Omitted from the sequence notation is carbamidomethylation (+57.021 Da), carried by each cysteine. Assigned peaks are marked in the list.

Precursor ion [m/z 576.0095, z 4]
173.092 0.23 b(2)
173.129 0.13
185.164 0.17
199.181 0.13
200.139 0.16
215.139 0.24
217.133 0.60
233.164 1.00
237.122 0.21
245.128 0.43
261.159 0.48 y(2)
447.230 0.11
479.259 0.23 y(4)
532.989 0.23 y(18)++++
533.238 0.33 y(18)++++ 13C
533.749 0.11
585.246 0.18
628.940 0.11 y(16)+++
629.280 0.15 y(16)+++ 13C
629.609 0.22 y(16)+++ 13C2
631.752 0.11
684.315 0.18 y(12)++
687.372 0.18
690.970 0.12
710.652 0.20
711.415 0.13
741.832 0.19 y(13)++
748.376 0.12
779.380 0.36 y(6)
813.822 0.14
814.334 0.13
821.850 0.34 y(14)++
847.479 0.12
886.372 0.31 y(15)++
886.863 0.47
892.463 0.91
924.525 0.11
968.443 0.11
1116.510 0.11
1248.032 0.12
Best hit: ATPFIECN[Deamidated]GGRGTCHYFANK (very likely, 90%)
PTMs: deamidation on N8
Monoisotopic mass: 2300.0103 Da
Error: -0.6 ppm
Cleavages seen: 9 of 19
Protein match: Collagen alpha-2(IV) chain (Col4a2, P08122)
Taxon: Mus musculus
Neutral mass: 2300.009 Da

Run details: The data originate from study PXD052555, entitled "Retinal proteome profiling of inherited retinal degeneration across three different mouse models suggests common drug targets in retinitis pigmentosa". This one is from Mus musculus. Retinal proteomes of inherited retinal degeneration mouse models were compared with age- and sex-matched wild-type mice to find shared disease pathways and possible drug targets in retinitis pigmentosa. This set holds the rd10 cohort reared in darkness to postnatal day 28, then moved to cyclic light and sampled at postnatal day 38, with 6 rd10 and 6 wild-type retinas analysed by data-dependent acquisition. Recorded for this sample: material: retina; genotype: Pde6b rd10 homozygous; health: retinitis pigmentosa model; time: postnatal day 38; setting: dark rearing to postnatal day 28, then cyclic light rearing for 9 days; sex: male. Proteins were proteolysed with trypsin. Run on Q Exactive, fragmented with HCD.